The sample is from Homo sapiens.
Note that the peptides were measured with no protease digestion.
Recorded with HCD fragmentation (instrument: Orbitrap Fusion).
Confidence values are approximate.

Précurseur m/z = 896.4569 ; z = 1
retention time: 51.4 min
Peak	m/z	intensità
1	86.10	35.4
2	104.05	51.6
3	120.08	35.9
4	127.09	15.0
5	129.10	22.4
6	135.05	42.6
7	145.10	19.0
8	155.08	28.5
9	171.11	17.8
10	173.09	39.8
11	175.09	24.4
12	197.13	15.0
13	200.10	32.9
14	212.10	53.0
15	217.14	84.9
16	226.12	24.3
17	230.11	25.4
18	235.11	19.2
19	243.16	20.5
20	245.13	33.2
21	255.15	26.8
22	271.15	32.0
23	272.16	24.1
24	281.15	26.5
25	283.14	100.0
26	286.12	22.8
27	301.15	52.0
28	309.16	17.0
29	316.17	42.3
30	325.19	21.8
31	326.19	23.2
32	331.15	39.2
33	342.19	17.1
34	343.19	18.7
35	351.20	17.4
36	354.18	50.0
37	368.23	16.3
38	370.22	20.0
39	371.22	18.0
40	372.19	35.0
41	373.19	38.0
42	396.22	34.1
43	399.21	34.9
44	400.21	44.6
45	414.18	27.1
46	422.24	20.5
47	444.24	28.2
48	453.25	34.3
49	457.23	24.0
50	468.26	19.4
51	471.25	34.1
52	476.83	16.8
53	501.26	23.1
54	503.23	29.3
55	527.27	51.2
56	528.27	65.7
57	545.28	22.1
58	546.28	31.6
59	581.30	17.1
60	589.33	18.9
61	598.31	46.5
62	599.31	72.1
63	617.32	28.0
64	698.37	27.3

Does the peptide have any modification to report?
No, there is none to report.

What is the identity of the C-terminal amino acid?
Tyrosine, Y.

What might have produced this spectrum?
1) MLAGATAVY: firm

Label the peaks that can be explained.
86.10: imm(L/I), 104.05: imm(M), 200.10: internal AGA, 212.10: internal GAT-H2O, 217.14: a2, 230.11: internal GAT, 245.13: b2, 281.15: y2, 301.15: internal AGAT, 316.17: b3, 373.19: b4, 444.24: b5, 527.27: b6-H2O, 545.28: b6, 581.30: y6, 598.31: b7-H2O

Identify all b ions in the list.
b2, b3, b4, b5 and b6.

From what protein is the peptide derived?
DNA repair protein RAD50 (RAD50, Q92878), residues 658 to 666.

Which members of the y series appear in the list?
y2 and y6.

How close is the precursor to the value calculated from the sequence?
The deviation from the calculated m/z of 896.4546 is +2.5 ppm.